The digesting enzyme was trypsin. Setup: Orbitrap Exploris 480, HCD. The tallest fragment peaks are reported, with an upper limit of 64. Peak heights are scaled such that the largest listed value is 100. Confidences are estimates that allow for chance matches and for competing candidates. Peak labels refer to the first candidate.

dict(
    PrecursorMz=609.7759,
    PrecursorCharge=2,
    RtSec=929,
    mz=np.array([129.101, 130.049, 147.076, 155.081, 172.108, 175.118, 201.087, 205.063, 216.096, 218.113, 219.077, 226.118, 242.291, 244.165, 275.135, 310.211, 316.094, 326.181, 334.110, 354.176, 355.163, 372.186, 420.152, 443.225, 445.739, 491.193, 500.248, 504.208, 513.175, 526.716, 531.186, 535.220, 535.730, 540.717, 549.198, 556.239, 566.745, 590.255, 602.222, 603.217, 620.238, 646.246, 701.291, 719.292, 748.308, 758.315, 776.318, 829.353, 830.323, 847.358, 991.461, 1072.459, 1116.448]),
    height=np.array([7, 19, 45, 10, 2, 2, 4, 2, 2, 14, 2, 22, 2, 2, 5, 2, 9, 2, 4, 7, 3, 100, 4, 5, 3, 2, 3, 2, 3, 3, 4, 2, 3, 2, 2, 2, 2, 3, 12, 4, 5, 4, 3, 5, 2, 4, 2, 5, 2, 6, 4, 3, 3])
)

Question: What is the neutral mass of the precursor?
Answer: Result 1217.537 Da; calc: (m/z − 1.00728) × 2.

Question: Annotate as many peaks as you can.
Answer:
y1: 147.076
y2: 218.113
y3: 275.135
y4: 372.186
y5: 443.225
y6: 500.248
b3: 334.110
b5: 549.198
b6: 620.238
b7: 719.292
b8: 776.318
b9: 847.358
b12: 1072.459
y1-NH3: 130.049
y2-NH3: 201.087
y4-H2O: 354.176
y4-NH3: 355.163
b3-H2O: 316.094
b5-H2O: 531.186
b6-H2O: 602.222
b6-NH3: 603.217
b7-H2O: 701.291
b8-H2O: 758.315
b9-H2O: 829.353
b9-NH3: 830.323
PG internal: 155.081
GM[+15.9949] internal: 205.063
SQ internal: 216.096
GAP internal: 226.118
GM[+15.9949]SQ internal: 420.152

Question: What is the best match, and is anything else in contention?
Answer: EGM[+15.9949]SQAVGAPGAQ
ID confidence: 99%
Also possible: none found

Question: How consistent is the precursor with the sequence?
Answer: +2.1 ppm, based on a calculated m/z of 609.7746.

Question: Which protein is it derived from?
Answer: Protein SEC13 homolog (npp-20, Q9N4A7), residues 300 to 312.

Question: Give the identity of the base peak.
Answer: What appears at m/z 372.186 is y4, namely the last 4 residues (PGAQ), charge 1+.

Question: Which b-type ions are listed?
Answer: b3, b5, b6, b7, b8, b9 and b12.